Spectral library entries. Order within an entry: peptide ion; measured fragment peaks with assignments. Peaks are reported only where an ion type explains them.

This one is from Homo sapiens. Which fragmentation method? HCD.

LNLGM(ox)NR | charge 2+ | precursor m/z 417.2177
- 171.11 = 3 <internal LG>
- 175.12 = 14 <y1>
- 200.14 = 28 <a2>
- 211.11 = 32 <b2-NH3>
- 228.13 = 85 <b2>
- 272.13 = 5 <y2-NH3>
- 289.16 = 14 <y2>
- 303.65 = 7 <y5++>
- 341.22 = 4 <b3>
- 360.67 = 2 <y6++>
- 372.20 = 7 <y3-CH4SO>
- 408.70 = 5 <parent-NH3++>
- 429.22 = 58 <y4-CH4SO>
- 436.20 = 14 <y3>
- 476.19 = 6 <y4-NH3>
- 493.22 = 100 <y4>
- 542.30 = 78 <y5-CH4SO>
- 589.28 = 4 <y5-NH3>
- 606.30 = 97 <y5>
- 656.35 = 46 <y6-CH4SO>
- 703.32 = 45 <y6-NH3>
- 720.34 = 59 <y6>
Match probability: 99%

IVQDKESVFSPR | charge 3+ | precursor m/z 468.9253
- 120.08 = 17 <imm F>
- 175.12 = 13 <y1>
- 185.17 = 81 <a2>
- 213.16 = 22 <b2>
- 228.14 = 8 <internal VQ>
- 244.09 = 7 <internal QD>
- 244.13 = 7 <internal DK>
- 253.64 = 3 <y4++>
- 255.15 = 12 <y2-NH3>
- 272.17 = 21 <y2>
- 359.21 = 31 <y3>
- 475.26 = 14 <y8++>
- 506.28 = 90 <y4>
- 532.78 = 13 <y9++>
- 587.80 = 88 <y10-H2O++>
- 588.30 = 100 <y10-NH3++>
- 596.81 = 19 <y10++>
- 605.35 = 16 <y5>
- 646.34 = 37 <y11++>
- 674.37 = 3 <y6-H2O>
- 692.38 = 55 <y6>
- 782.41 = 7 <b7-H2O>
- 800.42 = 7 <b7>
- 803.41 = 9 <y7-H2O>
- 821.42 = 39 <y7>
- 949.52 = 18 <y8>
- 1064.55 = 19 <y9>
Match probability: 99%

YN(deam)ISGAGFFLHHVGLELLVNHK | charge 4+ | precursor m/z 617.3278
- 173.13 = 16 <internal IS-CO>
- 183.11 = 10 <internal IS-H2O>
- 201.12 = 92 <internal IS>
- 216.10 = 9 <internal SGA>
- 229.12 = 24 <internal N(deam)I>
- 251.10 = 63 <a2>
- 266.16 = 13 <y2-H2O>
- 275.12 = 10 <internal HH>
- 279.10 = 100 <b2>
- 284.17 = 19 <y2>
- 392.19 = 16 <b3>
- 398.22 = 37 <y3>
- 497.28 = 34 <y4>
- 610.37 = 29 <y5>
- 620.68 = 15 <y16+++>
- 629.87 = 22 <y11++>
- 644.36 = 5 <y17+++>
- 663.37 = 17 <y18+++>
- 689.88 = 11 <y12-NH3++>
- 692.37 = 33 <y19+++>
- 698.39 = 34 <y12++>
- 723.45 = 21 <y6>
- 754.94 = 12 <y13++>
- 755.44 = 14 <y13++ isotope>
- 819.96 = 10 <y14-NH3++>
- 828.47 = 31 <y14++>
- 852.49 = 15 <y7>
- 872.43 = 9 <b16++>
- 902.01 = 17 <y15++>
- 921.51 = 9 <y16-H2O++>
- 930.52 = 58 <y16++>
- 966.03 = 11 <y17++>
- 986.05 = 5 <y18-NH3++>
- 994.54 = 28 <y18++>
- 1005.58 = 10 <y9-NH3>
- 1022.60 = 43 <y9>
- 1029.06 = 10 <y19-H2O++>
- 1029.56 = 17 <y19-NH3++>
- 1038.06 = 53 <y19++>
- 1121.67 = 24 <y10>
- 1258.73 = 33 <y11>
Match probability: 99%

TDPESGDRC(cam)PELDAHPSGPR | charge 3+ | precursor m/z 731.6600
- 110.07 = 23 <imm H>
- 175.12 = 15 <y1>
- 189.09 = 15 <a2>
- 199.11 = 14 <internal PE-CO>
- 201.12 = 6 <internal LD-CO>
- 209.10 = 11 <internal AH>
- 215.14 = 10 <internal EL-CO>
- 217.08 = 13 <b2>
- 227.10 = 12 <internal PE>
- 229.12 = 10 <internal LD>
- 243.13 = 9 <internal EL>
- 325.67 = 8 <y6++>
- 358.16 = 7 <internal ELD>
- 361.19 = 8 <y7++>
- 416.23 = 5 <y4>
- 475.25 = 5 <y9++>
- 496.25 = 5 <y5-NH3>
- 513.28 = 100 <y5>
- 650.34 = 12 <y6>
- 659.64 = 27 <y18+++>
- 721.38 = 18 <y7>
- 746.36 = 10 <y13++>
- 832.38 = 6 <y15++>
- 836.40 = 12 <y8>
- 875.90 = 33 <y16++>
- 931.92 = 7 <y17-NH3++>
- 940.42 = 14 <y17++>
- 949.49 = 8 <y9>
- 980.44 = 6 <y18-NH3++>
- 988.95 = 35 <y18++>
- 1175.58 = 6 <y11>
- 1472.60 = 5 <b13>
Match probability: 99%